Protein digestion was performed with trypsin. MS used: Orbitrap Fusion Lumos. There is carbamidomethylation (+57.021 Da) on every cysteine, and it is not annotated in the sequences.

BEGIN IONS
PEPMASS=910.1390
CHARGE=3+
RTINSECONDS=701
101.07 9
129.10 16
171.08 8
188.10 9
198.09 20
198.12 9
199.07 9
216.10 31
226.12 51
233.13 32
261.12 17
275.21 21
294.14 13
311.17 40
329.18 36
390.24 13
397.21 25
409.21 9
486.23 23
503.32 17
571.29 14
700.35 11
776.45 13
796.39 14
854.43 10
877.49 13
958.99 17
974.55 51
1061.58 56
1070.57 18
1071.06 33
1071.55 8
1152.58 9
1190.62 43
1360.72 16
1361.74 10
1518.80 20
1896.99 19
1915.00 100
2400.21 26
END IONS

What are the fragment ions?
y2 +KK 275.21, y3 +D 390.24, y4 +L 503.32, y7 +SSV 776.45, y8 +T 877.49, y9 +P 974.55, y10 +S 1061.58, y11 +E 1190.62, y13 +GI 1360.72, y15 +SA 1518.80, y19 1915.00, y21(2+) +PQ 1070.57, y23 +PY 2400.21, b2 +QS 216.10, b3 +L 329.18, y1-H2O 129.10, y19-H2O 1896.99, b2-H2O 198.09, b2-NH3 199.07, b3-H2O 311.17, b4-NH3 409.21, b5-H2O 571.29, b7-H2O 796.39, a1 101.07, a2 188.10, internal-PQ-CO 198.12, internal-PQ 226.12, internal-PY-CO 233.13, internal-PY 261.12, internal-PGLE 397.21, internal-PYPQ 486.23, y21(2+) isotope 1071.06

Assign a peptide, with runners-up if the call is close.
QSLPYPQPGLESAGIESPTSSVLDKK
ID confidence: 0.99

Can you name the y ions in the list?
y2, y3, y4, y7, y8, y9, y10, y11, y13, y15, y19, y21 and y23.